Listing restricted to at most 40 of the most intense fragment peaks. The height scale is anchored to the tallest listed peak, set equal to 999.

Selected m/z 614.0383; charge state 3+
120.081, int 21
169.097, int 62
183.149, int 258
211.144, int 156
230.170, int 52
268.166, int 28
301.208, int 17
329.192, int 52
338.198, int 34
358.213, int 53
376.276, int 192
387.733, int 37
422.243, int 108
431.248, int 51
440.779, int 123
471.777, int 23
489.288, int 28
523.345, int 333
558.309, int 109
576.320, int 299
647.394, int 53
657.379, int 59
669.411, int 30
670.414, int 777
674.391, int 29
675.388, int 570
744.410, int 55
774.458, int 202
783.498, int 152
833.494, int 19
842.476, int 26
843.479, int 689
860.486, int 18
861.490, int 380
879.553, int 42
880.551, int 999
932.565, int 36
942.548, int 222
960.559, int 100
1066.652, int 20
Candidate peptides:
1. [TMT6plex]-ATSSVVSVPIFFK[TMT6plex] (0.99)
Modified residues: a TMT 6/10/11-plex tag on the N-terminus and a TMT 6/10/11-plex tag on K13
Molecular formula: C82[13C]8H144N16[15N]2O22
Error: +1.0 ppm
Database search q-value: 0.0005
Protein: Flagellar associated protein (CHLRE_12g544450v5, A0A2K3D6N5)
Residues: 632-644
Protein's organism: Chlamydomonas reinhardtii
Ions assigned: 880.551 is y5+, 670.414 is y3+, 843.479 is b7-H2O+, 675.388 is b5+, 861.490 is b7+, 523.345 is y2+, 576.320 is b4+, 183.149 is internal PI-CO, 942.548 is b8-H2O+, 774.458 is b6+, 376.276 is y1+, 211.144 is internal PI, 783.498 is y4+, 440.779 is y5++, 558.309 is b4-H2O+, 960.559 is b8+, 657.379 is b5-H2O+, 358.213 is internal PIF, 647.394 is a5+, 230.170 is tag ion, 932.565 is a8+, 489.288 is b3+, 120.081 is imm. F, 1066.652 is y7+, 833.494 is a7+, 301.208 is b1+

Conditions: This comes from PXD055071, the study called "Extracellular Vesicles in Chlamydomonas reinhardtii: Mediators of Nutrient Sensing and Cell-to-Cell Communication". The sample comes from Chlamydomonas reinhardtii. Conditions of this sample: material: extracellular vesicles from culture medium. The peptides come from proteins digested with trypsin. Run on Orbitrap Fusion, fragmented with HCD.